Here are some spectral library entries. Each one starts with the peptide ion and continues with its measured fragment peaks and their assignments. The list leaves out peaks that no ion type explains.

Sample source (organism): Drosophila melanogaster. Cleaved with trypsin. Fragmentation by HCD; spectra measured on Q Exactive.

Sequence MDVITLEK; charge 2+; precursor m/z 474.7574
102.06	17	imm E
104.05	100	imm M
129.10	62	y(1)-H2O
130.09	41	y(1)-NH3
147.11	61	y(1)
219.08	26	a(2)
247.07	68	b(2)
258.14	26	y(2)-H2O
276.15	26	y(2)
346.14	15	b(3)
389.24	23	y(3)
429.23	15	int DVIT
490.29	49	y(4)
603.37	31	y(5)
702.44	28	y(6)
817.47	38	y(7)
Confidence: 99%

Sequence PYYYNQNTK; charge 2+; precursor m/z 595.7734
101.07	12	imm Q
129.10	84	y(1)-H2O
130.09	18	y(1)-NH3
136.08	99	imm Y
147.11	40	y(1)
233.13	100	a(2)
248.16	14	y(2)
261.12	40	b(2)
362.20	16	y(3)
473.23	10	y(4)-NH3
490.26	10	y(4)
604.30	10	y(5)
767.37	20	y(6)
930.43	39	y(7)
1093.49	17	y(8)
Confidence: 90%

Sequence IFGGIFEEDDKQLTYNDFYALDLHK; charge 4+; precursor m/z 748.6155
101.07	5	imm Q
102.06	3	imm E
110.07	15	imm H
120.08	100	imm F
129.10	13	y(1)-H2O
130.09	3	y(1)-NH3
136.08	50	imm Y
147.11	6	y(1)
201.12	4	int LD-CO
205.10	6	int FG
228.13	13	int GGI
229.12	3	int LD
230.08	3	int ND
233.16	49	a(2)
235.11	5	int YA
249.12	6	int FE-CO
251.15	6	int LH
261.16	13	b(2)
262.12	12	int FGG
266.16	9	y(2)-H2O
277.12	9	int FE
278.11	4	int YN
284.17	16	y(2)
300.16	3	int ALD
318.18	3	b(3)
347.21	15	a(4)
366.18	3	int DLH
375.20	9	b(4)
377.15	3	int NDF
393.14	4	int YND
397.26	11	y(3)
494.19	4	int TYND
512.28	8	y(4)
625.37	10	y(5)
696.40	21	y(6)
859.47	19	y(7)
1006.54	7	y(8)
1121.56	7	y(9)
1235.61	7	y(10)
1252.57	3	y(20)^2+
1398.67	5	y(11)
1499.71	5	y(12)
Confidence: 99%